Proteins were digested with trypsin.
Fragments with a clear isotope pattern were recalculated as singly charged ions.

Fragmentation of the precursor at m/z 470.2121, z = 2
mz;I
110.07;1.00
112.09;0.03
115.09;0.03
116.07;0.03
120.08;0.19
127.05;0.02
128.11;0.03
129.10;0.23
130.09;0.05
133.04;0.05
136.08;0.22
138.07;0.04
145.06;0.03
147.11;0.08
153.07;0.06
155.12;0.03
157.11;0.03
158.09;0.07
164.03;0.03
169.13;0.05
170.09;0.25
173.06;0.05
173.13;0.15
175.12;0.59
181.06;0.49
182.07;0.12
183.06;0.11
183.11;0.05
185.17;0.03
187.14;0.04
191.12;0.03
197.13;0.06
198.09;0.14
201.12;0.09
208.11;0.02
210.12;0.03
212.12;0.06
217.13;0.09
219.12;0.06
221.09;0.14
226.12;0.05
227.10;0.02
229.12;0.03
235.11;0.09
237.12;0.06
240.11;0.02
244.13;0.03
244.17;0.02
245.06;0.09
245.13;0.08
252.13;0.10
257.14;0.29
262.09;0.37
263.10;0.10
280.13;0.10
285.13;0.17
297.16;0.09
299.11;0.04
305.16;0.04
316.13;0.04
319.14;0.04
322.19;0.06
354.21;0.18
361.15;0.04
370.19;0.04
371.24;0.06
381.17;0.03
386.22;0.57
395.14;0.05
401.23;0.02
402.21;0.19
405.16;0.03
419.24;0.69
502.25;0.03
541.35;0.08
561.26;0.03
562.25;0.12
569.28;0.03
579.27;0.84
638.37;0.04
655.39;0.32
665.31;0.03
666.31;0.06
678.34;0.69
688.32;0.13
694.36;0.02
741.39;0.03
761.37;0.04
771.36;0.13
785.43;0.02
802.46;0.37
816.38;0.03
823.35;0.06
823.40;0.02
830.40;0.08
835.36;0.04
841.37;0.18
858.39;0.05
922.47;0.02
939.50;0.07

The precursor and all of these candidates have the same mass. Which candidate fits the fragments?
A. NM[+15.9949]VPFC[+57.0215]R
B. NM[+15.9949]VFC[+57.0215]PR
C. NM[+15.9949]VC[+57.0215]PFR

Which one? C, NM[+15.9949]VC[+57.0215]PFR. b and y ions matched in the spectrum: 5 for A, 5 for B and 7 for C.

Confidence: 0.99
Interpreted peaks: 175.12 y1, 322.19 y2, 419.24 y3, 579.27 y4, 678.34 y5, 262.09 b2, 361.15 b3, 157.11 y1-H2O, 158.09 y1-NH3, 305.16 y2-NH3, 401.23 y3-H2O, 402.21 y3-NH3, 561.26 y4-H2O, 562.25 y4-NH3, 761.37 y6-CH4SO, 198.09 b2-CH4SO, 245.06 b2-NH3, 297.16 b3-CH4SO, 405.16 int(C[+57.0215]PF), 112.09 imm R-NH3, 120.08 imm F, 133.04 imm C(cam)